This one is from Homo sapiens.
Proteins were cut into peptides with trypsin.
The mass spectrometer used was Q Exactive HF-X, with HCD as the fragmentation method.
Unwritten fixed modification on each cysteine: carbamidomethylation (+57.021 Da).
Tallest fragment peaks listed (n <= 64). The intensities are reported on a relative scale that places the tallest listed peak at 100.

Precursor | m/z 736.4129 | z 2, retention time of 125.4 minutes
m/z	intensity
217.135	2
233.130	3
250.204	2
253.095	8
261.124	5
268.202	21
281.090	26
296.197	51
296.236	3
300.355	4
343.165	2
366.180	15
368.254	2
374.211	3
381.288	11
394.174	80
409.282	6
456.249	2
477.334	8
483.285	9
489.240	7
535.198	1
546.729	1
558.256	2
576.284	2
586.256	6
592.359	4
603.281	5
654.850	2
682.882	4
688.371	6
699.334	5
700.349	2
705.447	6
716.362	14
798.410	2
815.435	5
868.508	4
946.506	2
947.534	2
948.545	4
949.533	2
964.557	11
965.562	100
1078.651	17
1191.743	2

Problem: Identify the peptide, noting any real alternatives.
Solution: S[Phospho]LLIPYLDNLVK[Label:2H(4)]
Certainty: 0.99
Alternatives: none

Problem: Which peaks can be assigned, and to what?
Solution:
m/z 250.204: y2
m/z 477.334: y4
m/z 592.359: y5
m/z 705.447: y6
m/z 868.508: y7
m/z 965.562: y8
m/z 483.285: y8++
m/z 1078.651: y9
m/z 281.090: b2
m/z 394.174: b3
m/z 296.197: b3-H3PO4
m/z 409.282: b4-H3PO4
m/z 253.095: a2
m/z 366.180: a3
m/z 233.130: PY-CO internal
m/z 261.124: PY internal
m/z 343.165: LDN internal
m/z 374.211: IPY internal
m/z 456.249: LDNL internal
m/z 603.281: PYLDN internal
m/z 716.362: PYLDNL internal

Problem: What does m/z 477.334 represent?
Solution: m/z 477.334, ion y4, the last 4 residues (NLVK), charge 1+.

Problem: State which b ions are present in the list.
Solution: b2 and b3.

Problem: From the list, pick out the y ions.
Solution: y2, y4, y5, y6, y7, y8 and y9.

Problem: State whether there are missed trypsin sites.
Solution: None.